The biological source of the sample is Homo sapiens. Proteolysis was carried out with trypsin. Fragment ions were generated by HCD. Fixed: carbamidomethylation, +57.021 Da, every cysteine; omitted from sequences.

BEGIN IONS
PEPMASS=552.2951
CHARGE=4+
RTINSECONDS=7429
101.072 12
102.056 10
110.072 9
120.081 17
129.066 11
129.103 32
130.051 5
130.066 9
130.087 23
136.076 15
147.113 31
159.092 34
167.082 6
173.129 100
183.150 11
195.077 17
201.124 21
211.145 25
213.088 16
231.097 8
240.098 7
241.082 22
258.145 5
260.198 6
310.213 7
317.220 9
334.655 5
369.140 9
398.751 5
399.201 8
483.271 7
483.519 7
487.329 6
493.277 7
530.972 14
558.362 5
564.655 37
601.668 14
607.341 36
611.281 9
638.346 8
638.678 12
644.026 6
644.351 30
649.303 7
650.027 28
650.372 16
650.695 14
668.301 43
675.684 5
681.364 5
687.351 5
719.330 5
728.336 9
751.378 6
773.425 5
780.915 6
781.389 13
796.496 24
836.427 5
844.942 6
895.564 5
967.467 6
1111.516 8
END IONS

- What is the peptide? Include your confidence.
  * EEQQTLSRLRDYEAGLGLK [99%]

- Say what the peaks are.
  564.655 = y15^3+ | 607.341 = y16^3+ | 129.103 = y1-H2O | 147.113 = y1 | 650.027 = y17^3+ | 130.087 = y1-NH3 | 241.082 = b2-H2O | 136.076 = imm Y | 530.972 = y14^3+ | 101.072 = imm Q | 102.056 = a1 | 369.140 = b3-H2O | 317.220 = y3 | 231.097 = a2 | 493.277 = y13^3+ | 260.198 = y2 | 751.378 = b12-H2O^2+ | 487.329 = y5 | 558.362 = y6 | 687.351 = b18^3+

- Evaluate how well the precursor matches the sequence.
  By calculation the m/z is 552.2920, which means an error of +5.6 ppm.

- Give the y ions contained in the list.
  y1, y2, y3, y5, y6, y13, y14, y15, y16 and y17.